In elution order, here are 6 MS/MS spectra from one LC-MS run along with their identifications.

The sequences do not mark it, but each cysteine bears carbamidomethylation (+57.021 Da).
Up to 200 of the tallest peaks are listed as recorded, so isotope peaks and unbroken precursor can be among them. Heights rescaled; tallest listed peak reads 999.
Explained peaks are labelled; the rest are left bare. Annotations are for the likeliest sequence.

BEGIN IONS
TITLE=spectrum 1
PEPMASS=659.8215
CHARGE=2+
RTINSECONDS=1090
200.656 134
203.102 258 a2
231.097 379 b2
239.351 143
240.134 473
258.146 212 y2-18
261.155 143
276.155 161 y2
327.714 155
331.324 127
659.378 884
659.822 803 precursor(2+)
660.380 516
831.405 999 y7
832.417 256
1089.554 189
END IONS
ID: TEEKPTEVEEK [high, 90%]
Formula: C55H91N13O24 | Backbone bonds with an ion: 3 of 10 | Observed mass: 1317.628 Da

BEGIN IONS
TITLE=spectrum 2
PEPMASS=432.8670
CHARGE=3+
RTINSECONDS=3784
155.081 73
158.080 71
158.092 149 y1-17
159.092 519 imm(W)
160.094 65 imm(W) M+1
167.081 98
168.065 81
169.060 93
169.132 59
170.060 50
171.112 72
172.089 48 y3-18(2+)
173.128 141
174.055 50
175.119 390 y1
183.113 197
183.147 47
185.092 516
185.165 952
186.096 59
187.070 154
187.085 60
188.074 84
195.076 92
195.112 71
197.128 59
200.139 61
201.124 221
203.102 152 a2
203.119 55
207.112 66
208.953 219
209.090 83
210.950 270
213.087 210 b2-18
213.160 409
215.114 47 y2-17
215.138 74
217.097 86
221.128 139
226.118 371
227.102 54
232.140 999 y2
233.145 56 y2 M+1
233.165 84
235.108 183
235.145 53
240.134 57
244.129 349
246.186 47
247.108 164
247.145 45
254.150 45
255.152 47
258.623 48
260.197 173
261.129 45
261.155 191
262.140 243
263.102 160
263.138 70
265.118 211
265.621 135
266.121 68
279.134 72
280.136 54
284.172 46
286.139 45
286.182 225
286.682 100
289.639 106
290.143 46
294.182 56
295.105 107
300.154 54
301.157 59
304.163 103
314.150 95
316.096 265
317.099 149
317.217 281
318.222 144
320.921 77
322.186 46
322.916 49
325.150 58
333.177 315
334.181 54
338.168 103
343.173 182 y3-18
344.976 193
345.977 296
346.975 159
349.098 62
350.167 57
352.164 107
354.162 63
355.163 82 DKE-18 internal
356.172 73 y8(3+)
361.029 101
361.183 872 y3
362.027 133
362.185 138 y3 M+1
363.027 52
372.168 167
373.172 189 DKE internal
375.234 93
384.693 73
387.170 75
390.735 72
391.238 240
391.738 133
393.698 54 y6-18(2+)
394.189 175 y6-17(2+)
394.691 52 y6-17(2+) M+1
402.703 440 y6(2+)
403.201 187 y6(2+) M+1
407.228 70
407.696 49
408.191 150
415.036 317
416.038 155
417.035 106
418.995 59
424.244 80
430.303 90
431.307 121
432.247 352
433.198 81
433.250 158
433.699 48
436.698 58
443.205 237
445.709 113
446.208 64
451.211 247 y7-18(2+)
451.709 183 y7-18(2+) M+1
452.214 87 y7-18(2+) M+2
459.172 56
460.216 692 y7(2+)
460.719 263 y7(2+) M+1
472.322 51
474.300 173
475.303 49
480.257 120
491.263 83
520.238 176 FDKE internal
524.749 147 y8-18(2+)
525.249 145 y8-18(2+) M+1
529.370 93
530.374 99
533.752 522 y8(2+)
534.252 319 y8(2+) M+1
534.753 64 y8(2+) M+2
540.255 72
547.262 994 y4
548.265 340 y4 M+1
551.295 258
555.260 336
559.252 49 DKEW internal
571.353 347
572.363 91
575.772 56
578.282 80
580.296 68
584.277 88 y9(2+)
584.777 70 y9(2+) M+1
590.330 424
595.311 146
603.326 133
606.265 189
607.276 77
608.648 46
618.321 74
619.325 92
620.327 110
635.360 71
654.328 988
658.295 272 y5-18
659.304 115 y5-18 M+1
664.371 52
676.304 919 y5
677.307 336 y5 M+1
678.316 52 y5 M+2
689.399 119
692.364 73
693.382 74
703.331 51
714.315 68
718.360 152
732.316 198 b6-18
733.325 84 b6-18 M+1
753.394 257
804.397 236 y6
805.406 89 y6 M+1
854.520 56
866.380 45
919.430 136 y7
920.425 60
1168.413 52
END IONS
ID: ETFDKEWEGR [very high, 99%]
Formula: C57H81N15O20 | Backbone bonds with an ion: 9 of 9 | Observed mass: 1295.579 Da

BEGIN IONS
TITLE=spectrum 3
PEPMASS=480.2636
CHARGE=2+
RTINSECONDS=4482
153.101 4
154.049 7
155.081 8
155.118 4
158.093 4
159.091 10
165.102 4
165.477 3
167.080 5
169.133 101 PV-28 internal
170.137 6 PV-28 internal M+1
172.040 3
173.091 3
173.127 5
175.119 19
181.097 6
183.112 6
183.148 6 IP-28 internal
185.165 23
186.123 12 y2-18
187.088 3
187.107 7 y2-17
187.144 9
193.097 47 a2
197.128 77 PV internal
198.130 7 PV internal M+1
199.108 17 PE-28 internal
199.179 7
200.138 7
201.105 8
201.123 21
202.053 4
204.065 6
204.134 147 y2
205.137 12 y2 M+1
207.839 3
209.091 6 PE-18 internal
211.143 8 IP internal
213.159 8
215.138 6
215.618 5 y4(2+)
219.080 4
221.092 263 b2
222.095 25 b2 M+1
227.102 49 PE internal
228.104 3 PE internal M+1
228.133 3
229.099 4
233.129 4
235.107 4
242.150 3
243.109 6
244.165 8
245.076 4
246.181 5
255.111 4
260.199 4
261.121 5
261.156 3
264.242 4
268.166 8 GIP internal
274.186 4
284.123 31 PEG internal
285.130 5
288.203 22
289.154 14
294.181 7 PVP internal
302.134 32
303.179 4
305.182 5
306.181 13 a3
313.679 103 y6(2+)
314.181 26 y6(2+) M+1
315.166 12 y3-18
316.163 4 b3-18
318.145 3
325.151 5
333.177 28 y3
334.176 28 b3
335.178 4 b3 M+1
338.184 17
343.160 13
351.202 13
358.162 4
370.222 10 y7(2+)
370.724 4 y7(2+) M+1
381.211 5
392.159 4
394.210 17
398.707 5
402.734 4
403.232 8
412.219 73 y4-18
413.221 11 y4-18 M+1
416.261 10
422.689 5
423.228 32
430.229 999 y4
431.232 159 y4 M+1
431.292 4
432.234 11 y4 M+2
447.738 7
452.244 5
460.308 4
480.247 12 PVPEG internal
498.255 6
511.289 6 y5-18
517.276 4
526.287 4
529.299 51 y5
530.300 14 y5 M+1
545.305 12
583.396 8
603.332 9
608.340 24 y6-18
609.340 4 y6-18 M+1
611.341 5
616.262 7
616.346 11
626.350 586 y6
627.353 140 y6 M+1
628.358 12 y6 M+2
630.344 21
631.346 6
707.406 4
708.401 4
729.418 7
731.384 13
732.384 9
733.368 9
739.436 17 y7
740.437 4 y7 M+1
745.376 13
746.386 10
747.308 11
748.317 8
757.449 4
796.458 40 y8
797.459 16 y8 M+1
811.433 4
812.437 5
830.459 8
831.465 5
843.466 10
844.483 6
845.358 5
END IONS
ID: YGIPVPEGK [very high, 99%]
Formula: C45H70N10O13 | Backbone bonds with an ion: 7 of 8 | Observed mass: 958.513 Da

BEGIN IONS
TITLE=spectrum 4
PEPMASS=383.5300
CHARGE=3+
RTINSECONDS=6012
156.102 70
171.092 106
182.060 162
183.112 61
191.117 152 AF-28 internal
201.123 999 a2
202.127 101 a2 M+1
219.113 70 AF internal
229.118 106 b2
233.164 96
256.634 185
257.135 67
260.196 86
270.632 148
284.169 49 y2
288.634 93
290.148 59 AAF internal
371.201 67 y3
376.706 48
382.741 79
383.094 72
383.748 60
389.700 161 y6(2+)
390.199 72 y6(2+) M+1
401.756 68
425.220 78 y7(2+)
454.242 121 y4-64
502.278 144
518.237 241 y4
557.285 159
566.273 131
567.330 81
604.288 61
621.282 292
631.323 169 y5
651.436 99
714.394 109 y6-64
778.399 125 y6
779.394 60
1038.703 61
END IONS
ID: DLAAFIM[Oxidation]SHK [very high, 99%]
Formula: C51H81N13O15S | Backbone bonds with an ion: 7 of 9 | Observed mass: 1147.568 Da

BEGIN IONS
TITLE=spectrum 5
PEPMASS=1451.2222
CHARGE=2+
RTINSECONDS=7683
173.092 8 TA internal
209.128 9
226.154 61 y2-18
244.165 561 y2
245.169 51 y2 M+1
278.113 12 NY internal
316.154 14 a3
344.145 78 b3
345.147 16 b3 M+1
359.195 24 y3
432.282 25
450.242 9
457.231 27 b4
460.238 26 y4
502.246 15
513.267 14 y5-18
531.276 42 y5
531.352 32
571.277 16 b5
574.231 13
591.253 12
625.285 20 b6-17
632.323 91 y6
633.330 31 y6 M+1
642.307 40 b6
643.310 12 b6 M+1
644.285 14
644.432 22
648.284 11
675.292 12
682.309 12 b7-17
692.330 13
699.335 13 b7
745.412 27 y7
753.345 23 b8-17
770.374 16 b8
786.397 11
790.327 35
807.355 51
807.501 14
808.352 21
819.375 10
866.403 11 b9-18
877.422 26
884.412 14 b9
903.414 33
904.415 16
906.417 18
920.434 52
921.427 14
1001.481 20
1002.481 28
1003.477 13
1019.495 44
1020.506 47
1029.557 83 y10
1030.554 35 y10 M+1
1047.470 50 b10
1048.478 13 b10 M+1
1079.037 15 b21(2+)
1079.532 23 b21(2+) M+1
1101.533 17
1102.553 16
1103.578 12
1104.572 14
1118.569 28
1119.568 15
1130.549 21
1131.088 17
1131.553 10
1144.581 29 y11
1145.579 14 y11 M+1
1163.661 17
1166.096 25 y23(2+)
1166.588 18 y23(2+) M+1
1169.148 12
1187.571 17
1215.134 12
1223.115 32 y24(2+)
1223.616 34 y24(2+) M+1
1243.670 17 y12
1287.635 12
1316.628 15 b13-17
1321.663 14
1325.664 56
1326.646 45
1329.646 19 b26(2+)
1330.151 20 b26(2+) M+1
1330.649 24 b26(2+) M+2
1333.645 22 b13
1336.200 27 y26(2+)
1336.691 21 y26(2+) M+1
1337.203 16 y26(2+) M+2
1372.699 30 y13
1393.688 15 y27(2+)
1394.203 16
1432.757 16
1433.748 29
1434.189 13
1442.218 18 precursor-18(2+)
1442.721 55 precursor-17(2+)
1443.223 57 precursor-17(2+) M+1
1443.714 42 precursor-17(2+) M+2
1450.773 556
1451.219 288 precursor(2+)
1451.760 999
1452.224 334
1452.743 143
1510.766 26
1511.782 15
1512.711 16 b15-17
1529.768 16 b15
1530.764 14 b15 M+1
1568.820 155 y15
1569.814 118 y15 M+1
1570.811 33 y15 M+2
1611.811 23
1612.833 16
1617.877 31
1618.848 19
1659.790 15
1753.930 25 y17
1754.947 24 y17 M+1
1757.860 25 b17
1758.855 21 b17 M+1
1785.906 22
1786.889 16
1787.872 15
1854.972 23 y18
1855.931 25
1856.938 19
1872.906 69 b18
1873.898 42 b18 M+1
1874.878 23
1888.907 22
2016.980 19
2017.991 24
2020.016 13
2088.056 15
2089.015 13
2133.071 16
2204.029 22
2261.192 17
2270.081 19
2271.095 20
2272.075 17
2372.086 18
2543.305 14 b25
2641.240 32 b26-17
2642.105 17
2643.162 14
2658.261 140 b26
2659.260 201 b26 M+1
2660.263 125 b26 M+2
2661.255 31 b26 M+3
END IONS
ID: DDLINAGANYTGKPVEVDGNLITATDPK [very high, 99%]
Formula: C125H201N33O46 | Backbone bonds with an ion: 22 of 27 | Observed mass: 2900.430 Da

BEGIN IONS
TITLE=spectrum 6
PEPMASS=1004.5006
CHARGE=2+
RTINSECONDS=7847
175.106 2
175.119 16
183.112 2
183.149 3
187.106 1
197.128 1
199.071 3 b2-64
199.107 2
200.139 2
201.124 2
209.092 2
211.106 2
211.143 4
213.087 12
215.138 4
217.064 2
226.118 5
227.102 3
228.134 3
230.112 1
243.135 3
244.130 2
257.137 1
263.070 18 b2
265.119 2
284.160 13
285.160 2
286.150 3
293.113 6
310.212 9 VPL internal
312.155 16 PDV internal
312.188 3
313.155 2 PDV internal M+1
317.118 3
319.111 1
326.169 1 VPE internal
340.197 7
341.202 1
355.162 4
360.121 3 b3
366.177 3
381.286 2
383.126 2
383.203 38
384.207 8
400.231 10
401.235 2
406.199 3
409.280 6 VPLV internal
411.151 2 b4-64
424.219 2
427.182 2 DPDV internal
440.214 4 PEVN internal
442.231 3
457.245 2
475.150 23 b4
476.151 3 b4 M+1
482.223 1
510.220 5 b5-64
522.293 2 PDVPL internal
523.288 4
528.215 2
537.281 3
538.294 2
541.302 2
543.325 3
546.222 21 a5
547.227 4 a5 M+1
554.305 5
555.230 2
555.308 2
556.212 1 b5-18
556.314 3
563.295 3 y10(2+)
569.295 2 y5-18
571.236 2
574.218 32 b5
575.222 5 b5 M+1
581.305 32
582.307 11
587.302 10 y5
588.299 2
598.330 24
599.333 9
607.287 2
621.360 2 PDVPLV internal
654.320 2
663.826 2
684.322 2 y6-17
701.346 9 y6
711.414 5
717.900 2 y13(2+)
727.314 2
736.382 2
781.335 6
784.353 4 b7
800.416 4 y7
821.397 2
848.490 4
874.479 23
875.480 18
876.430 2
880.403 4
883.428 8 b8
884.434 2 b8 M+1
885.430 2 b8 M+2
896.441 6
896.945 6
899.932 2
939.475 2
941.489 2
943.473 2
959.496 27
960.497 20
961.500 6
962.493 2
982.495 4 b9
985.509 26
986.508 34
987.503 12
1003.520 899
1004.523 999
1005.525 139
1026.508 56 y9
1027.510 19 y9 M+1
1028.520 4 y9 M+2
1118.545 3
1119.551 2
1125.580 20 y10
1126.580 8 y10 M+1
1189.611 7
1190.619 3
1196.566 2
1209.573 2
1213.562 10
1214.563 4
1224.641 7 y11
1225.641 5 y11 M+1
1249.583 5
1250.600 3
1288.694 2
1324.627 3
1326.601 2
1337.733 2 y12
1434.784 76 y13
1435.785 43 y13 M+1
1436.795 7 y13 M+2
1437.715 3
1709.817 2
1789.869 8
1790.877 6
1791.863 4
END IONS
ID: M[Oxidation]DPDVPLVVPEVNPEDVK [very high, 99%]
Formula: C88H142N20O31S | Backbone bonds with an ion: 11 of 17 | Observed mass: 2006.987 Da

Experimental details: Source organism: Aquifex aeolicus. The sample: strain: VF5; material: cells; medium: SME mineral medium with thiosulfate under H2/CO2; time: late exponential phase; extract: total protein extract (5% SDS), S-Trap digestion. Digestion was done with trypsin. MS instrument: Q Exactive | fragmentation: HCD.